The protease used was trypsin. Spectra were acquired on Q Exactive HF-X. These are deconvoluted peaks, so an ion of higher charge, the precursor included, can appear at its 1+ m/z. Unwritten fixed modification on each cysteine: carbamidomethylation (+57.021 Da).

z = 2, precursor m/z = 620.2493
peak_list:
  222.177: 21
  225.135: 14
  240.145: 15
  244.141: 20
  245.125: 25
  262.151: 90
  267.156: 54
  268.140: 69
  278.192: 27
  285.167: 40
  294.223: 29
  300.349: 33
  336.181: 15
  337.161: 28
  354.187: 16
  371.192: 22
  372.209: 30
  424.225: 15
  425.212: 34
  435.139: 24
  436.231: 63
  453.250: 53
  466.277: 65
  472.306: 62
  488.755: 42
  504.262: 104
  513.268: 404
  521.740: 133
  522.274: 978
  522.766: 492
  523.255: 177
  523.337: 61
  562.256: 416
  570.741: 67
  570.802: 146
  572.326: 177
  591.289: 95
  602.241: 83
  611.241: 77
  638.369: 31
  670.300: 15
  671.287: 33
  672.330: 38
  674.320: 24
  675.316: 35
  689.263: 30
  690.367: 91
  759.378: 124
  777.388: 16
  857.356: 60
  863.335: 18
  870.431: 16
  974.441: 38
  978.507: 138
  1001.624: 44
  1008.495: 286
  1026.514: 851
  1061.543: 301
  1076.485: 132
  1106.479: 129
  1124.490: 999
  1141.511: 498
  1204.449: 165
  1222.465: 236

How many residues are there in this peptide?
Peptide length = 9 residues.

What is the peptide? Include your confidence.
QRS(+79.97)VS(+79.97)PYSR
Match probability: 99%
Also possible: none close

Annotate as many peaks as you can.
262.151 -> y2 | 425.212 -> y3 | 522.274 -> y4 | 689.263 -> y5 | 285.167 -> b2 | 244.141 -> y2-H2O | 245.125 -> y2-NH3 | 504.262 -> y4-H2O | 591.289 -> y5-H3PO4 | 690.367 -> y6-H3PO4 | 857.356 -> y7-H3PO4 | 267.156 -> b2-H2O | 268.140 -> b2-NH3 | 354.187 -> b3-H3PO4 | 435.139 -> b3-NH3 | 453.250 -> b4-H3PO4 | 611.241 -> parent-H2O++

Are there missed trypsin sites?
Total missed: 1 (after R2).

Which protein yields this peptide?
Cyclin-dependent kinase 12 (CDK12, Q9NYV4), residues 299 to 307.

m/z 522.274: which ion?
mz=522.274; ion=y4; description=the last 4 residues (PYSR), charge 1+

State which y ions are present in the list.
y2, y3, y4 and y5.